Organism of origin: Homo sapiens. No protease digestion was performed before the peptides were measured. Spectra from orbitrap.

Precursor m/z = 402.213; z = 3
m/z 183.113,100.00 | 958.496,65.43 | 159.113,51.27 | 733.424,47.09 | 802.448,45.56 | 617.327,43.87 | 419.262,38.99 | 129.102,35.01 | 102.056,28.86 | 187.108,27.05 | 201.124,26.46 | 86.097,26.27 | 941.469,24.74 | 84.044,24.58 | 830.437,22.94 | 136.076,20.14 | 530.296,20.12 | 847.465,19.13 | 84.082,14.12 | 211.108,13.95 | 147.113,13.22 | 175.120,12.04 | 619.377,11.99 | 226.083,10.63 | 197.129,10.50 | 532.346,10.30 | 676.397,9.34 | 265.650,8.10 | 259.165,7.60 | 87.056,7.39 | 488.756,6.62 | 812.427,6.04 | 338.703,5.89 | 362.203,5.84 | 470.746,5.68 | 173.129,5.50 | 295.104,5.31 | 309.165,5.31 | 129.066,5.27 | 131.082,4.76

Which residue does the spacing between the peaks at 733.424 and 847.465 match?
For a gap of 114.041, the match is asparagine (N), with residue mass 114.043.

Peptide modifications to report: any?
No, none.

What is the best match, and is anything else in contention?
EVENGGSLGSKK, probability 90%

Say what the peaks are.
147.113 → y1
419.262 → y4
532.346 → y5
619.377 → y6
676.397 → y7
338.703 → y7^2+
733.424 → y8
847.465 → y9
488.756 → y10^2+
129.102 → y1-18
830.437 → y9-17
958.496 → y10-18
211.108 → b2-18
102.056 → a1
201.124 → a2
84.044 → Imm-E-18
84.082 → Imm-K-17
86.097 → Imm-L/I
87.056 → Imm-N